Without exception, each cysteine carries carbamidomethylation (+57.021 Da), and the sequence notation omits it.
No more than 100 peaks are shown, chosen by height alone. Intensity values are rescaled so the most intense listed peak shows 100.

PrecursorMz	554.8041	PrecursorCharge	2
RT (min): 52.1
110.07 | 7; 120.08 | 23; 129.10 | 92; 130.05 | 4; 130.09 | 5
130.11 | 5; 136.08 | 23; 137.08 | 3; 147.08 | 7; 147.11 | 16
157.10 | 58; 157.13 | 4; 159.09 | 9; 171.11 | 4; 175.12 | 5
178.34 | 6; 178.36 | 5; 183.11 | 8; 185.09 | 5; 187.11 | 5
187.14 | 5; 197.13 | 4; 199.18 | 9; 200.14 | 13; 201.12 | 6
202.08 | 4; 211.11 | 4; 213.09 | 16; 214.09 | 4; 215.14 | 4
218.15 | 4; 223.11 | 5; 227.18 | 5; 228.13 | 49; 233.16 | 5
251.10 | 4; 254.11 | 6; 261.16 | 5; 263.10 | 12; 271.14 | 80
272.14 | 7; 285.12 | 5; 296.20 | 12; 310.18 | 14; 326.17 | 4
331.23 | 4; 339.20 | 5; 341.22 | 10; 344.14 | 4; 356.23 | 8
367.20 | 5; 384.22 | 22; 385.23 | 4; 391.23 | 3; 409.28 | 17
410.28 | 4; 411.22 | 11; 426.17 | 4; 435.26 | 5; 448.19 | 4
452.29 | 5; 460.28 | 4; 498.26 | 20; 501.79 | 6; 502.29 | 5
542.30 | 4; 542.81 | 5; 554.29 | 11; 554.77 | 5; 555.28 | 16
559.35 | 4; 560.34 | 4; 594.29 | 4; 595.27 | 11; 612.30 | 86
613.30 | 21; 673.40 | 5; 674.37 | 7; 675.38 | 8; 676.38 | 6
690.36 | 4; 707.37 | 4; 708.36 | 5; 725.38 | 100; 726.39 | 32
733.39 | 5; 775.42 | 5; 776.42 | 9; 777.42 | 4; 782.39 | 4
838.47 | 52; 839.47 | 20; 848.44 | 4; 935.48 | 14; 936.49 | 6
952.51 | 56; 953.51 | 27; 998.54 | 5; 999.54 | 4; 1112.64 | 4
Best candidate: (+43.01)-LNLINSTYK (0.80); or none of these (0.20)
Ions assigned: 129.10 [a1], 130.09 [y1-NH3], 130.11 [a1 13C], 136.08 [Imm-Y], 137.08 [Imm-Y 13C], 147.11 [y1], 157.10 [b1], 199.18 [int. LI-CO], 200.14 [int. NL-CO], 202.08 [int. NS], 227.18 [int. LI], 228.13 [int. NL], 254.11 [b2-NH3], 271.14 [b2], 272.14 [b2 13C], 310.18 [y2], 341.22 [int. NLI], 356.23 [a3], 367.20 [b3-NH3], 384.22 [b3], 385.23 [b3 13C], 411.22 [y3], 498.26 [y4], 594.29 [y5-H2O], 595.27 [y5-NH3], 612.30 [y5], 613.30 [y5 13C], 707.37 [y6-H2O], 708.36 [y6-NH3], 725.38 [y6], 726.39 [y6 13C], 838.47 [y7], 839.47 [y7 13C], 935.48 [y8-NH3], 936.49 [y8-NH3 13C], 952.51 [y8], 953.51 [y8 13C]

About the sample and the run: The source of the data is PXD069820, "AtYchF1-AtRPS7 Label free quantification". This sample is of Arabidopsis thaliana origin. Conditions of this sample: material: whole seedlings; time: 11 days old. Proteolysis was carried out with trypsin. MS/MS on Orbitrap Fusion Lumos, fragmentation by HCD.